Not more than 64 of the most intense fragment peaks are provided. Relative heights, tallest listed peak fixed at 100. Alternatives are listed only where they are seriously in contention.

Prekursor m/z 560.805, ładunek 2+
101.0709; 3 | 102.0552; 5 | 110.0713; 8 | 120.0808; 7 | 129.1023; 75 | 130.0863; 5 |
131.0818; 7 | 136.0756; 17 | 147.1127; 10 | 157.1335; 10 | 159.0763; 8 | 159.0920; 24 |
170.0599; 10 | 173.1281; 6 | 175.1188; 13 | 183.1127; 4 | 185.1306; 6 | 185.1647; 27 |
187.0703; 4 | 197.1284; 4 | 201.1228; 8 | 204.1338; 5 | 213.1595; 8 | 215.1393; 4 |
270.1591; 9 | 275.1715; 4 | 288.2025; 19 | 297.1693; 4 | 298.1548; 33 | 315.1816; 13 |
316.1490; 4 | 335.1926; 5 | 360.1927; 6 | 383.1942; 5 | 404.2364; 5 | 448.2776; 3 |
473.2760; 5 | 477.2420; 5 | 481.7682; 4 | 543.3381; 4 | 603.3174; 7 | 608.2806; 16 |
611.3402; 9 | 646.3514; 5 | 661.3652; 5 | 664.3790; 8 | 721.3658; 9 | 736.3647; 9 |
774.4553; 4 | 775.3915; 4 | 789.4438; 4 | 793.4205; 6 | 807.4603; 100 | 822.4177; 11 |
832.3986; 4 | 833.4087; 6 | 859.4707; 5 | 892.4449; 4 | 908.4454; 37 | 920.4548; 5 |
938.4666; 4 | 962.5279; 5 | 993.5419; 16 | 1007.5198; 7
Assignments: 175.1188 [y1], 664.3790 [y6], 793.4205 [y7], 908.4454 [y8], 1007.5198 [y9], 213.1595 [b2], 185.1647 [a2], 102.0552 [imm. E], 136.0756 [imm. Y]
Best candidate: IVDEGYVAVR
Reliability: 0.99
Molecular formula: C50H81N13O16; Intensity explained: 19%; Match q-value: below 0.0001; Protein match: Allantoinase (pucH, Q1MME3); Organism: Rhizobium johnstonii; Neutral mass: 1119.595 Da; Stretches of unproven order: G5-V9
Probably co-isolated: KWPVYLSTK, 2+, precursor 561.32. Ions: 147.1127 [y1], 315.1816 [b2], 335.1926 [y3], 448.2776 [y4], 611.3402 [y5], 807.4603 [y7], 993.5419 [y8]

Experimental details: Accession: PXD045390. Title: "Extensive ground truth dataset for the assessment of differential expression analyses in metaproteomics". Digested with trypsin. Instrument = Orbitrap Exploris 480; fragmentation = HCD.